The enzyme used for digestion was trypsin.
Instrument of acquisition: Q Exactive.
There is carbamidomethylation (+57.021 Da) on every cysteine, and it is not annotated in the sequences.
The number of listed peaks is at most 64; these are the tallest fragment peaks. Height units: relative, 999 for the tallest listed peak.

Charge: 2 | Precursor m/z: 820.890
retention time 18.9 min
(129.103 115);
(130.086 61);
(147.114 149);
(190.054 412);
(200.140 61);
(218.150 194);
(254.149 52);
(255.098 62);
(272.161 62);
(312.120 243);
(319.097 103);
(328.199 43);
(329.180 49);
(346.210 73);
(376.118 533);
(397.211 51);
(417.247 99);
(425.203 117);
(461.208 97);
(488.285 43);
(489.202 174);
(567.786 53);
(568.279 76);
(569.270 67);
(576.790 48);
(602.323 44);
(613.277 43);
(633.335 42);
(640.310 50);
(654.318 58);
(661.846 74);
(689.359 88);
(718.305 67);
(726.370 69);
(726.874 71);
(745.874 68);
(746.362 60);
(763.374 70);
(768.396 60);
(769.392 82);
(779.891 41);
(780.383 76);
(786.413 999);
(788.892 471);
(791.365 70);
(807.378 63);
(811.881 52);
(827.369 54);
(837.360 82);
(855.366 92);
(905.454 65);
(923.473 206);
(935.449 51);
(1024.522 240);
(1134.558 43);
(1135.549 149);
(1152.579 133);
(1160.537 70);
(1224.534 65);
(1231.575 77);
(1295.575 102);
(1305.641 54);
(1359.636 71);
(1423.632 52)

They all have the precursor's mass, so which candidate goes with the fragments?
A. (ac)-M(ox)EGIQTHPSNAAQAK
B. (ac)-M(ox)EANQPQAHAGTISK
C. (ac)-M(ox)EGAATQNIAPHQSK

A: (ac)-M(ox)EGIQTHPSNAAQAK.

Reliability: 99%
Fragment matches: 786.413 y8, 376.118 b3, 788.892 prec-CH4SO++, 190.054 b1, 312.120 b3-CH4SO, 1024.522 y10, 923.473 y9, 218.150 y2, 489.202 b4, 147.114 y1, 1135.549 y11-NH3, 1152.579 y11, 425.203 b4-CH4SO, 129.103 y1-H2O, 319.097 b2, 1295.575 b12, 417.247 y4, 461.208 a4, 855.366 b7, 689.359 y7, 837.360 b7-H2O, 769.392 y8-NH3, 1231.575 b12-CH4SO, 568.279 y11-NH3++, 661.846 y13++, 346.210 y3, 726.874 y14++ M+1, 1359.636 b13-CH4SO, 791.365 b7-CH4SO, 1160.537 b11-CH4SO, 726.370 y14++, 718.305 b6, 569.270 internal-PSNAAQ, 1224.534 b11, 905.454 y9-H2O, 255.098 b2-CH4SO, 200.140 y2-H2O, 130.086 y1-NH3, 768.396 y8-H2O, 827.369 a7, 567.786 y11-H2O++, 811.881 prec-H2O++, 1423.632 b13, 329.180 y3-NH3, 576.790 y11++, 602.323 y6, 1134.558 y11-H2O, 488.285 y5, 328.199 y3-H2O, 633.335 y12++